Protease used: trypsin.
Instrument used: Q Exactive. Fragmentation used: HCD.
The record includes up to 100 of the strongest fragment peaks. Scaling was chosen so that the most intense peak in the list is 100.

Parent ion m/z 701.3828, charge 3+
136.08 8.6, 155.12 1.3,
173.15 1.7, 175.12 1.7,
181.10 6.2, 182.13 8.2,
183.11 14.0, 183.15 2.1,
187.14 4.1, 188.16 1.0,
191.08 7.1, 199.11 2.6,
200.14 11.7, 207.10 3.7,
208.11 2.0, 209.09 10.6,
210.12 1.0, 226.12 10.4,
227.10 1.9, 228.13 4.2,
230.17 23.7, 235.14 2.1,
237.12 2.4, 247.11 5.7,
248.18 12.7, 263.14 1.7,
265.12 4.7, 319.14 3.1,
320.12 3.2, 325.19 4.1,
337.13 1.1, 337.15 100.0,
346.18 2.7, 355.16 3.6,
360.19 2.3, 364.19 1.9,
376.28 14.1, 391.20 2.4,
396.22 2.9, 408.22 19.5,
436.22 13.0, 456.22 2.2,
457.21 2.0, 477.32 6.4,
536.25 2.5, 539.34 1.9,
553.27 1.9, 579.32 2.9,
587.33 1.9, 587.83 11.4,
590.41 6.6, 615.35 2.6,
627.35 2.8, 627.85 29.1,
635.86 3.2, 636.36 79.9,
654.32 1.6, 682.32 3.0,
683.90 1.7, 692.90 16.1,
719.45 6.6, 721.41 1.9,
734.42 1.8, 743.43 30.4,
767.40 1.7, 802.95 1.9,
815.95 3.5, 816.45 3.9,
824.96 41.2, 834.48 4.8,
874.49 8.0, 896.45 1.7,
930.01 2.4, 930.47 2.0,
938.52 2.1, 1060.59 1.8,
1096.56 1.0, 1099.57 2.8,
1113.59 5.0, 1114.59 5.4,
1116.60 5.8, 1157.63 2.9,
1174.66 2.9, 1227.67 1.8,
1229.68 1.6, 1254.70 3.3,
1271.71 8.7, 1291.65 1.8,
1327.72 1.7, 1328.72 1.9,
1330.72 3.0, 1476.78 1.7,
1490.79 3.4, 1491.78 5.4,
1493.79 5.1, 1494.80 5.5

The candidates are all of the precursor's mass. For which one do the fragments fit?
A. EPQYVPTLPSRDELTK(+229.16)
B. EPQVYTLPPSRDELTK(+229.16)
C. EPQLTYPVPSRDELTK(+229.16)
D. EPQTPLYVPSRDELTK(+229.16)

Answer B: EPQVYTLPPSRDELTK(+229.16).

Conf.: confident, 99%
Peak assignments: 337.15 is b3-H2O; 636.36 is y9(2+); 824.96 is y12(2+); 743.43 is y11(2+); 627.85 is y9-NH3(2+); 230.17 is cleaved tag; 692.90 is y10(2+); 376.28 is y1; 436.22 is b4-H2O; 200.14 is int. QV-CO; 587.83 is y8(2+); 209.09 is b2-H2O; 226.12 is int. PQ; 1271.71 is y9; 136.08 is Imm-Y; 874.49 is y13(2+); 590.41 is y3; 719.45 is y4; 477.32 is y2; 247.11 is int. YT-H2O; 834.48 is y5; 265.12 is int. YT; 228.13 is int. QV; 325.19 is int. PQV; 816.45 is y12-H2O(2+)+i; 355.16 is b3; 815.95 is y12-H2O(2+); 1254.70 is y9-NH3; 682.32 is int. PPSRDE; 1174.66 is y8; 579.32 is y8-NH3(2+); 1157.63 is y8-NH3; 627.35 is y9-H2O(2+); 346.18 is int. VYT-H2O; 199.11 is a2; 391.20 is int. QVY; 930.01 is y14-NH3(2+); 237.12 is int. YT-CO; 456.22 is int. PSRD; 938.52 is y14(2+); 235.14 is int. VY-CO; 553.27 is int. PPSRD; 227.10 is b2; 364.19 is int. VYT; 734.42 is y11-H2O(2+); 1060.59 is y7-NH3; 683.90 is y10-H2O(2+); 263.14 is int. VY